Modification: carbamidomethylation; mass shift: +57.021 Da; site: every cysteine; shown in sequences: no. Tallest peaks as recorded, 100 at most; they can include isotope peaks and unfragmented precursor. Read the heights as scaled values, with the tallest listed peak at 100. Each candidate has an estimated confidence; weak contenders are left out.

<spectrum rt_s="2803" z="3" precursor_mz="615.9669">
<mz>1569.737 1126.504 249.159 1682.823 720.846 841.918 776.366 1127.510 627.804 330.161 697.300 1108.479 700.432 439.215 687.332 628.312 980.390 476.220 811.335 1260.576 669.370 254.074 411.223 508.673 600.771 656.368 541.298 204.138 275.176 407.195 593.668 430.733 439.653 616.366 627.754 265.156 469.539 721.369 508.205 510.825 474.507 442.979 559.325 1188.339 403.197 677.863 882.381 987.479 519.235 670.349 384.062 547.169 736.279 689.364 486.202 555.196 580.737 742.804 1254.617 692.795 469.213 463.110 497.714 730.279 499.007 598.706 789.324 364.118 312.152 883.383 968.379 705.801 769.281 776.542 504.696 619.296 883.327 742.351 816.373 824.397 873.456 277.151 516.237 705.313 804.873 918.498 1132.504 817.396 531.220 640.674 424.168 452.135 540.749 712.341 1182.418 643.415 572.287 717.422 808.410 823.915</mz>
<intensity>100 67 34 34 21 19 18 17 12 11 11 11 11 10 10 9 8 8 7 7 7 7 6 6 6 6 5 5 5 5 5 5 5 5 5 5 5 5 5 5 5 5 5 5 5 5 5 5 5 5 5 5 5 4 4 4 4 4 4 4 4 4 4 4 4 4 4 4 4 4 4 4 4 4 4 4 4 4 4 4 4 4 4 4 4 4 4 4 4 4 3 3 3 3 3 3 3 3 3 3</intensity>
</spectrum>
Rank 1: YLESVKPFANEEEYK (prob. 99%)
Chemical formula: C85H124N18O28
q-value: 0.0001
Source protein: Peroxisomal carnitine O-octanoyltransferase (CROT, O19094)
Location: 35-49
Taxon: Bos taurus
Observed mass: 1844.879 Da
Residues whose order the peaks leave open: S4-V5, P7-F8, E13-K15
Ion assignments: 249.159 a2; 277.151 b2; 439.215 y3; 619.296 y10-NH3²⁺; 627.804 y10²⁺; 628.312 y10²⁺ 13C; 697.300 y5; 712.341 y12-NH3²⁺; 720.846 y12²⁺; 776.366 y13-H2O²⁺; 811.335 y6; 841.918 y14²⁺; 882.381 y7; 883.383 y7 13C; 1108.479 y9-H2O; 1126.504 y9; 1127.510 y9 13C; 1254.617 y10; 1569.737 y13; 1682.823 y14

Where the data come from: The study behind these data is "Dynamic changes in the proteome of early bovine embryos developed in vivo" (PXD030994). The sample is from Bos taurus. Conditions of this sample: strain: Holstein (donor dams); material: pooled embryos; setting: developed in vivo; time: blastocyst. Protein digestion was performed with trypsin. Run on timsTOF Pro.